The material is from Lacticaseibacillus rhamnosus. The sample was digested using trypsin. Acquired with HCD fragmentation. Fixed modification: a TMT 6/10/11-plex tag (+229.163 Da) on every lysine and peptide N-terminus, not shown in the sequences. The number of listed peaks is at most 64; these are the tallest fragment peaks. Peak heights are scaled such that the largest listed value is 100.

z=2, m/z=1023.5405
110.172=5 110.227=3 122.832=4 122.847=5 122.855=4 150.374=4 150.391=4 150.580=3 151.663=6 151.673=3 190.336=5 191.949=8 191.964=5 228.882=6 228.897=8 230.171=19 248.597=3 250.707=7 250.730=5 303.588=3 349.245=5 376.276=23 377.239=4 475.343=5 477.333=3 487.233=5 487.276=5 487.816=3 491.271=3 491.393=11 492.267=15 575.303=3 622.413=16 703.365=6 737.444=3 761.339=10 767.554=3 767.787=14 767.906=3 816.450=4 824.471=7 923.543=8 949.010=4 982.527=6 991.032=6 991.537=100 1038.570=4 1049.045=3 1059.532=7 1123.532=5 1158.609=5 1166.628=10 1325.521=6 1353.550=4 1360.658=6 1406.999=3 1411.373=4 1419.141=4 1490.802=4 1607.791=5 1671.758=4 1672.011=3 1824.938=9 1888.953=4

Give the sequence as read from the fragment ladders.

The neutral mass calculated from the precursor m/z 1023.5405 and charge 2+ is 2045.066 Da.

Here is the y series, read from the C-terminus and starting from water plus a proton (19.018):
y1 376.276: +357.258 = K(+229.16)
y2 475.343: +99.067 = V
y3 622.413: +147.070 = F
y4 737.444: +115.031 = D
y5 824.471: +87.027 = S
y6 923.543: +99.072 = V
y7 1038.570: +115.027 = D
y8 1166.628: +128.058 = Q
Step from the last y ion to MH+: 879.45 = a gap, left open

b ladder, read from the N-terminal end, beginning with a proton (1.007):
b1 377.239: +376.232 = F with the terminal +229.16
b2 492.267: +115.028 = D
b 1123.532: +631.265 = a gap, left open

Given the precursor mass, the b ion at 492.267 and the y ion at 1166.628 break bonds that are 388.19 apart: a gap, left open

That gives FD<388.19>QDVSDFVK; these steps do not settle the rest.

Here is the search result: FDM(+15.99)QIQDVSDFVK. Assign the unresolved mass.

M(+15.99)QI accounts for the 388.19 gap (calc. 388.178).
The whole peptide comes to 2045.055 Da, against 2045.066 measured.

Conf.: confident, 99%
Fragment assignments: 376.276 [y1], 475.343 [y2], 622.413 [y3], 737.444 [y4], 824.471 [y5], 923.543 [y6], 1038.570 [y7], 1166.628 [y8], 377.239 [b1], 492.267 [b2], 1123.532 [b7], 575.303 [y8-NH3++], 1490.802 [y11-CH4SO], 703.365 [b4-CH4SO], 816.450 [b5-CH4SO], 1059.532 [b7-CH4SO], 1158.609 [b8-CH4SO], 1360.658 [b10-CH4SO], 349.245 [a1], 991.537 [parent-CH4SO++], 230.171 [tag ion]